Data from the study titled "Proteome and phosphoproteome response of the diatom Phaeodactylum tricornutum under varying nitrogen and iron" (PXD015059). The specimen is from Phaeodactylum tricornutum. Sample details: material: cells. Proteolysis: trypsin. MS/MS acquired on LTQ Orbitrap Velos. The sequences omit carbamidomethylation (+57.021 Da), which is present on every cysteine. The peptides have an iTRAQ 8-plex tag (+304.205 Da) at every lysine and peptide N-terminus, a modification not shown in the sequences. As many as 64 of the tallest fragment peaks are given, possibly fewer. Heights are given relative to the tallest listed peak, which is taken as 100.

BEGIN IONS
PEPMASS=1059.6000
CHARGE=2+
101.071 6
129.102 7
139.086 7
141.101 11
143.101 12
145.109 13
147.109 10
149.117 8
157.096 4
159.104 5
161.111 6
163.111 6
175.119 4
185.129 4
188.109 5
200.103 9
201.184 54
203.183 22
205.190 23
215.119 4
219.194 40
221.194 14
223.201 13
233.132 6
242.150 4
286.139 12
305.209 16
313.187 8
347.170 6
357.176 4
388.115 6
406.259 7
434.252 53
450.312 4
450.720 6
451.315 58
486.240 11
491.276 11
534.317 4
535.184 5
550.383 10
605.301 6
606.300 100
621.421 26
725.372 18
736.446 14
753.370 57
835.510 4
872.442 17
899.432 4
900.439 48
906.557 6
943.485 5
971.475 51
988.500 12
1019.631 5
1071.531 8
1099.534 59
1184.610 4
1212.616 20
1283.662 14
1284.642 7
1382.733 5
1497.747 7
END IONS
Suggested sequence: EGDFFAQLAVDAVK - 90%
PTMs: only the fixed ones
Molecular formula: C83[13C]14H152N22[15N]2O28
Theoretical neutral mass: 2117.1618 Da
Precursor error: +11.1 ppm
Matched intensity: 66%
Bonds covered: 13 of 13
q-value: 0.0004
Protein: T-complex protein 1 subunit alpha (PTTT1_LOCUS53439, A0A8J9X7J5)
Protein positions: 159-172
Stretches of unproven order: none
Ions assigned:
451.315 → y(1)
550.383 → y(2)
621.421 → y(3)
736.446 → y(4)
835.510 → y(5)
906.557 → y(6)
1019.631 → y(7)
434.252 → b(1)
491.276 → b(2)
606.300 → b(3)
753.370 → b(4)
900.439 → b(5)
971.475 → b(6)
1099.534 → b(7)
1212.616 → b(8)
1283.662 → b(9)
1382.733 → b(10)
1497.747 → b(11)
406.259 → a(1)
725.372 → a(4)
872.442 → a(5)
943.485 → a(6)
1071.531 → a(7)
185.129 → LA internal
200.103 → AQ internal
242.150 → QL internal
286.139 → AVD internal
313.187 → AQL internal
347.170 → FAQ internal
357.176 → AVDA internal
101.071 → imm(Q)
305.209 → tag ion